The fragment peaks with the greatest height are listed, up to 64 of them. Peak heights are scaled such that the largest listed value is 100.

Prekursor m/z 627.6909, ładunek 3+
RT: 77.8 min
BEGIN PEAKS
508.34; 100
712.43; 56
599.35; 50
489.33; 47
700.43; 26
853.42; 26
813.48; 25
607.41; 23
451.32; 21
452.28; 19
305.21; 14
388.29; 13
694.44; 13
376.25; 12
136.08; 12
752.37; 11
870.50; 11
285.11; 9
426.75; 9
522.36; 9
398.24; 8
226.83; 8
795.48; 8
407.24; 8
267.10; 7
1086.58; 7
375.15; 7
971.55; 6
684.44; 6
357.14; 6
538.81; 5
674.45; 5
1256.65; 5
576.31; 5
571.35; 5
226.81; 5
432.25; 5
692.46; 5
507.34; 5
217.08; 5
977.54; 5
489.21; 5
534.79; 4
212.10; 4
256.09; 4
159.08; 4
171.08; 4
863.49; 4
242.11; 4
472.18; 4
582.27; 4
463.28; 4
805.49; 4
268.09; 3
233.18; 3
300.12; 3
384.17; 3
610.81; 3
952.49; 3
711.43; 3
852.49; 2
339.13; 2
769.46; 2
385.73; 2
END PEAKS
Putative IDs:
1. (tmtpro)-FFITGTDTSVGK(tmtpro)	firm, 99%
Chemical formula: C74[13C]14H139N15[15N]4O25
Calculated monoisotopic mass: 1880.0541 Da
Error: -1.7 ppm
Backbone bonds with an ion: 11 of 11
Fragment assignments: internal-TG (159.08), internal-TD (217.08), intact tag (305.21), internal-TGTD (375.15), y1 (451.32), b1 (452.28), y2 (508.34), a2 (571.35), b2 (599.35), y3 (607.41), a3 (684.44), y4 (694.44), b3 (712.43), y5 (795.48), b4 (813.48), b5-H2O (852.49), b5 (870.50), b6 (971.55), b7 (1086.58), b9-H2O (1256.65)

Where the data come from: Digestion enzyme: trypsin. The data come from Orbitrap Fusion Lumos.